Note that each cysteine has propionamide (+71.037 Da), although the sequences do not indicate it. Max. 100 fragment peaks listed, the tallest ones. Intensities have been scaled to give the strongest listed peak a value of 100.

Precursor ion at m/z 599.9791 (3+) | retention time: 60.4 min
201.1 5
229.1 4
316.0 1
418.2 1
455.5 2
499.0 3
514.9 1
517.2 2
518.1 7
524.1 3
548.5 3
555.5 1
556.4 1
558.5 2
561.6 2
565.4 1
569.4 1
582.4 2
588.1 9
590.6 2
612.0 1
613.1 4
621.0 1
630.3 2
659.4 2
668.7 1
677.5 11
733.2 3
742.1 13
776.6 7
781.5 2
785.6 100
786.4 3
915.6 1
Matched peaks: 558.5: y_5, 659.4: y_6, 455.5: y_8^2, 499.0: y_9^2, 548.5: y_10^2, 613.1: y_11^2, 677.5: y_12^2, 742.1: y_13^2, 785.6: y_14^2, 524.1: y_14^3, 229.1: b_2, 776.6: y_14-18^2, 201.1: a_2
Matches:
#1 DLSEEEVSHITAVLQK, 99%
Chemical formula: C77H128N20O29; Calculated monoisotopic mass: 1796.9156 Da; Explained intensity: 78%; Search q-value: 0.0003; Observed mass: 1796.915 Da

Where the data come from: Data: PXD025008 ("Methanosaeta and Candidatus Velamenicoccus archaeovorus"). Sample conditions: run type: fraction series; organism: Methanosaeta and Candidatus Velamenicoccus archaeovorus (enrichment culture); material: cells; medium: methanogenic medium with limonene as carbon source; fraction: gel slice 10. Enzyme used for proteolysis: trypsin. Mass spectrometer: LTQ Orbitrap Velos. Fragmentation method: CID. Fragment masses are of low resolution, good to about 0.5 m/z.